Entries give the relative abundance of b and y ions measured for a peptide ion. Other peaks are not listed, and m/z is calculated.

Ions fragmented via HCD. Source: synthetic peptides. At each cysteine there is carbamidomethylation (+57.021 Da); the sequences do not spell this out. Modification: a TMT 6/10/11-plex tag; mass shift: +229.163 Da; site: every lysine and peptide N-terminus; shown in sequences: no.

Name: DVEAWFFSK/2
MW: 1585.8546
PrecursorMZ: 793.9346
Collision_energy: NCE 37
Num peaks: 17
345.197 90 b1
376.276 37 y1
444.266 38 b2
463.308 52 y2
572.305 4 y7²⁺
573.308 99 b3
610.376 56 y3
644.345 100 b4
757.445 62 y4
830.425 59 b5
943.524 34 y5
977.493 39 b6
1014.561 27 y6
1124.561 14 b7
1143.604 15 y7
1211.593 7 b8
1242.672 13 y8

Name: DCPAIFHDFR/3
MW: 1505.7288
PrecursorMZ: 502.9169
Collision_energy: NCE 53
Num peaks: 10
175.119 40 y1
287.640 6 y4²⁺
322.187 88 y2
345.197 86 b1
437.214 8 y3
505.228 100 b2
574.273 4 y4
602.281 16 b3
673.318 9 b4
721.342 2 y5

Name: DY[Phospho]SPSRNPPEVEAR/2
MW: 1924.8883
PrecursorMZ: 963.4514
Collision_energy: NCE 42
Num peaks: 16
175.119 94 y1
246.156 100 y2
345.197 49 b1
375.199 8 y3
474.267 27 y4
588.227 12 b2
626.326 10 y11²⁺
669.842 10 y12²⁺
675.259 22 b3
700.362 18 y6
791.357 11 y13²⁺
797.415 82 y7
876.396 8 b13²⁺
911.458 19 y8
1015.445 7 b6
1129.488 15 b7

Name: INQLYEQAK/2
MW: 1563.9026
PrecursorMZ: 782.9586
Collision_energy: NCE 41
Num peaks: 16
343.254 54 b1
376.276 55 y1
447.313 43 y2
457.297 63 b2
575.371 33 y3
585.356 100 b3
698.440 51 b4
704.414 28 y4
861.503 27 b5
867.477 30 y5
980.561 14 y6
990.546 29 b6
1108.620 4 y7
1118.604 14 b7
1189.641 5 b8
1222.663 7 y8

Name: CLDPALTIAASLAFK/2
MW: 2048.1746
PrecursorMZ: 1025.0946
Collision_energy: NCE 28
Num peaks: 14
376.276 12 y1
390.201 12 b1
503.285 12 b2
523.344 12 y2
594.381 12 y3
618.312 100 b3
794.497 6 y5
865.534 6 y6
899.486 12 b6
936.572 12 y7
1000.534 6 b7
1049.656 6 y8
1150.703 12 y9
1431.877 56 y12

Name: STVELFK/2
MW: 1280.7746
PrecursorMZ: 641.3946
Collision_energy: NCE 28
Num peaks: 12
317.202 72 b1
376.276 92 y1
418.250 59 b2
517.318 74 b3
523.344 90 y2
636.428 90 y3
646.361 100 b4
759.445 56 b5
765.471 72 y4
864.539 35 y5
906.513 37 b6
965.587 40 y6

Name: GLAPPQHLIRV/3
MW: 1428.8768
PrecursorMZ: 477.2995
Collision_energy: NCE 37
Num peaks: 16
274.187 2 y2
287.192 3 b1
319.211 6 y5²⁺
387.271 6 y3
400.276 24 b2
431.767 3 y7²⁺
465.772 1 b7²⁺
471.313 100 b3
480.293 4 y8²⁺
500.355 14 y4
568.366 2 b4
637.414 18 y5
765.473 8 y6
793.477 5 b6
862.526 10 y7
959.578 1 y8

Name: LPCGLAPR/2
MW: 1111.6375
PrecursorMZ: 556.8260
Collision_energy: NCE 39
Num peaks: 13
175.119 13 y1
272.172 15 y2
343.209 5 y3
343.254 63 b1
385.703 6 y7²⁺
440.307 2 b2
456.293 2 y4
513.314 9 y5
600.338 3 b3
657.359 25 b4
673.345 9 y6
770.398 100 y7
841.480 17 b6

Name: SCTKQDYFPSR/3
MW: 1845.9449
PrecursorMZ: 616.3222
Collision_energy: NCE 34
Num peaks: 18
175.119 24 y1
317.202 4 b1
359.204 9 y3
468.273 8 b4²⁺
477.233 2 b2
506.272 4 y4
532.302 5 b5²⁺
578.281 1 b3
589.816 100 b6²⁺
635.343 3 y8²⁺
669.336 37 y5
671.347 21 b7²⁺
685.867 2 y9²⁺
744.881 23 b8²⁺
765.882 3 y10²⁺
784.362 2 y6
836.924 11 b10²⁺
912.421 1 y7

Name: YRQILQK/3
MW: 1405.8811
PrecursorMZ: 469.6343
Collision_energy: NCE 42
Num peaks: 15
275.171 39 b2²⁺
339.200 22 b3²⁺
376.276 100 y1
393.234 20 b1
395.742 13 b4²⁺
452.284 13 b5²⁺
504.334 76 y2
516.314 10 b6²⁺
549.335 38 b2
617.418 41 y3
730.502 8 y4
790.477 5 b4
858.561 6 y5
903.561 6 b5
1031.620 4 b6